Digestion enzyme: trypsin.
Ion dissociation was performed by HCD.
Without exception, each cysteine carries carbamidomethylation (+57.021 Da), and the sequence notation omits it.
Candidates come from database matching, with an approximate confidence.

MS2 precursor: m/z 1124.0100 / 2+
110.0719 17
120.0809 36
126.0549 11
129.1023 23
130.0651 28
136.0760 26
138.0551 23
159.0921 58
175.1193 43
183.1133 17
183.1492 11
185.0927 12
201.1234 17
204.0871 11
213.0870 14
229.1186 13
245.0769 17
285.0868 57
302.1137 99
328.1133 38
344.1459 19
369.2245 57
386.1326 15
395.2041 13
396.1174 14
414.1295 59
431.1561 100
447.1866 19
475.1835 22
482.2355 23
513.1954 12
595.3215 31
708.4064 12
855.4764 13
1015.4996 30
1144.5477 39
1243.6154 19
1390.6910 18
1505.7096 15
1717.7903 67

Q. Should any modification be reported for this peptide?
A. No reportable modification.

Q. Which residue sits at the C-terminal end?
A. R, arginine.

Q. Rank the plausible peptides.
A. WDEVPDDFVECFILSGYR
Certainty: almost certain, 99%
Next best: none

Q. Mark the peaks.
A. 431.1561: b3; 302.1137: b2; 1717.7903: y14; 159.0921: Imm-W; 175.1193: y1; 1144.5477: y9; 328.1133: internal-PDD; 120.0809: Imm-F; 595.3215: y5; 1015.4996: y8; 136.0760: Imm-Y; 482.2355: y4; 475.1835: internal-PDDF; 1243.6154: y10; 344.1459: internal-DEV; 1390.6910: y11; 201.1234: internal-LS; 245.0769: internal-DE; 183.1133: internal-LS-H2O; 1505.7096: y12; 213.0870: internal-PD; 395.2041: y3; 229.1186: internal-EV; 855.4764: y7; 708.4064: y6; 185.0927: internal-PD-CO